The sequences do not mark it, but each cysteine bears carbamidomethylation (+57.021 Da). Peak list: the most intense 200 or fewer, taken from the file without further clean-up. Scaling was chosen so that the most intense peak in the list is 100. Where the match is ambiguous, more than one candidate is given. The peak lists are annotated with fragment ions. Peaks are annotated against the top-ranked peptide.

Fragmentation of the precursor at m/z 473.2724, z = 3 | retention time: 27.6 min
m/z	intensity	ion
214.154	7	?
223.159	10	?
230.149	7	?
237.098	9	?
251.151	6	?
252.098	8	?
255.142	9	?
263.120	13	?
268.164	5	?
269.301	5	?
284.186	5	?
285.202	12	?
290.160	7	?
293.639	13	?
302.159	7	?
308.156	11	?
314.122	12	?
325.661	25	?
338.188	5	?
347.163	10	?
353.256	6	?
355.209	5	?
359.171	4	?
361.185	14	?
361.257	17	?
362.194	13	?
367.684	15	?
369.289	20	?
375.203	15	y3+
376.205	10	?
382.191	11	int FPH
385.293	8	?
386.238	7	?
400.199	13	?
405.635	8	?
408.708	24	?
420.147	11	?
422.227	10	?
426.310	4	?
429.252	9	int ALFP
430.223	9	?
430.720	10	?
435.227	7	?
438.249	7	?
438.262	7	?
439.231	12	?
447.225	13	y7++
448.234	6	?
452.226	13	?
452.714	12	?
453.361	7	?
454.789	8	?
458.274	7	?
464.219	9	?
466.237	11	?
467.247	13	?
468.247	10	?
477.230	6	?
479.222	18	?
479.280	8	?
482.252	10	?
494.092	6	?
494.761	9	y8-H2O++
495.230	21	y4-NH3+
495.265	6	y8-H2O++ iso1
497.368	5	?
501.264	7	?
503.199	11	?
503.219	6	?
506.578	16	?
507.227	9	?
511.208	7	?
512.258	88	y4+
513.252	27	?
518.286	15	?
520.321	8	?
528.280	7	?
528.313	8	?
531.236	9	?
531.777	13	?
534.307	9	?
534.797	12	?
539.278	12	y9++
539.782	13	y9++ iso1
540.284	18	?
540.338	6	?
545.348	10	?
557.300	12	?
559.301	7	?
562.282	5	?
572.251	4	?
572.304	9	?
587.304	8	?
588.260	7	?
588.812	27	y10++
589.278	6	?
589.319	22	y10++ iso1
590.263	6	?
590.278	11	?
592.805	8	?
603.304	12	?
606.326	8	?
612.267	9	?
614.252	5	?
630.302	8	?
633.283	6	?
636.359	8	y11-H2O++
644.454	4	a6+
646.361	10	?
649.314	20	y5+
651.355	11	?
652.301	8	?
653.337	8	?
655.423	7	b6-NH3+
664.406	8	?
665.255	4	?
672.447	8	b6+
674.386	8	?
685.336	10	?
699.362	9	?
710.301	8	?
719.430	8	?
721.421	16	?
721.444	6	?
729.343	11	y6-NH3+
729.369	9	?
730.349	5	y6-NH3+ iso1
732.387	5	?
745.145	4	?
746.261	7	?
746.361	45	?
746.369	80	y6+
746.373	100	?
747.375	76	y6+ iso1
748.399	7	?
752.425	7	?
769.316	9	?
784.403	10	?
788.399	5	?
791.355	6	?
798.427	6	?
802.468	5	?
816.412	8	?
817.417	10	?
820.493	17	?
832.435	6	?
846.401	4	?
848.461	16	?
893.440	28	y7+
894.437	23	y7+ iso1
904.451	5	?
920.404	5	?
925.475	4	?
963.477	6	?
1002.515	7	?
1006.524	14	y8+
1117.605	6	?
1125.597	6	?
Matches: {"KIVALFPHHAER": "99%"}
PTMs: none; Bond coverage: 8 of 11; Source protein: PerM-family permease (CCNA_00087, A0A0H3C5X4); Position in protein: 176-187; Protein's organism: Caulobacter vibrioides; Precursor neutral mass: 1416.795 Da; Residues whose order the peaks leave open: K1-I2, A10-R12

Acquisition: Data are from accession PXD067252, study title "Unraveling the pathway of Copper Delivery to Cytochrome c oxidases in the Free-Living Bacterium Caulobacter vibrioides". The biological source of the sample is Caulobacter vibrioides NA1000. The sample: strain: NA1000; material: whole cells. The protease used was trypsin. What were the spectra measured on? timsTOF Pro.